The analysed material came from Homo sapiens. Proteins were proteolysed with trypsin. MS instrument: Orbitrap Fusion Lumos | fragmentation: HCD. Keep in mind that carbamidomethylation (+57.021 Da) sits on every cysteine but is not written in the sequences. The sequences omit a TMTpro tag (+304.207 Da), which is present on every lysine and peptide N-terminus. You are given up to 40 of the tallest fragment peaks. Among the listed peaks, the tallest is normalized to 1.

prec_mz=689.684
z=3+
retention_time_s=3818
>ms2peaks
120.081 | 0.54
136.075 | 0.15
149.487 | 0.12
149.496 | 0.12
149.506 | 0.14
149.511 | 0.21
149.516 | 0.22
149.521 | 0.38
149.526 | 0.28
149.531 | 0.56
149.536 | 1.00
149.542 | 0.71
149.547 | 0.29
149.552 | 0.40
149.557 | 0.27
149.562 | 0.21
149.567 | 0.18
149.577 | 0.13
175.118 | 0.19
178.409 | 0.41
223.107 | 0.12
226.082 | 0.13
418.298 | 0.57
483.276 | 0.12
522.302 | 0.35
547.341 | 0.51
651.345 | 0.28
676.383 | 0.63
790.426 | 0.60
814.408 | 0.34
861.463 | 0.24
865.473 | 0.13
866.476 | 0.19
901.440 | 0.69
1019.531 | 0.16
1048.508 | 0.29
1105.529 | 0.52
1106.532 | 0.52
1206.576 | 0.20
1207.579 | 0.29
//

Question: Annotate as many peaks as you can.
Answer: 120.081 [immonium F], 136.075 [immonium Y], 175.118 [y1+], 418.298 [b1+], 522.302 [y4+], 547.341 [b2+], 651.345 [y5+], 676.383 [b3+], 790.426 [b4+], 814.408 [y6+], 861.463 [b5+], 901.440 [y7+], 1019.531 [b7+], 1048.508 [y8+], 1105.529 [y9+], 1106.532 [y9+ 13C], 1206.576 [y10+], 1207.579 [y10+ 13C]

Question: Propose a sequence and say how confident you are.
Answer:
* IEENATGFSYESLFR (near certain)

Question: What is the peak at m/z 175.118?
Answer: m/z 175.118: y1+, the last residue (R), charge 1+.

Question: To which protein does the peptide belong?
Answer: MIT domain-containing protein 1 (MITD1, Q8WV92), residues 94 to 108.